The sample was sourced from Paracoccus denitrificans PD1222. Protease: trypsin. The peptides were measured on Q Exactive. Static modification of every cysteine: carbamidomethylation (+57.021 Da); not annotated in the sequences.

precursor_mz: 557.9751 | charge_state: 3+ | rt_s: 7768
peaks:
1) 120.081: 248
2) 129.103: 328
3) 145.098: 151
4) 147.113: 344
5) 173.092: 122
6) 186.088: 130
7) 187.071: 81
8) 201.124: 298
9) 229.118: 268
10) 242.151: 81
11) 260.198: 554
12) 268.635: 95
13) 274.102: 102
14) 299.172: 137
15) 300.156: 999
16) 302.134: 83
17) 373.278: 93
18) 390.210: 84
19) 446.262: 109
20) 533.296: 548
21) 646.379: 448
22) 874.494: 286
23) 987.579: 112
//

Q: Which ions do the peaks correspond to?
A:
y1 +K: 147.113
y2 +L: 260.198
y4 +GE: 446.262
y5 +S: 533.296
y6 +L: 646.379
y8 +DI: 874.494
y9 +L: 987.579
b2 +TA: 173.092
b3 +E: 302.134
y1-H2O: 129.103
a2: 145.098
internal GE: 187.071
internal LS: 201.124
internal LD: 229.118
internal LQ: 242.151
internal SGE: 274.102
internal ALD: 300.156

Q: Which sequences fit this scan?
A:
  TAELQAALDILSGELK | 99%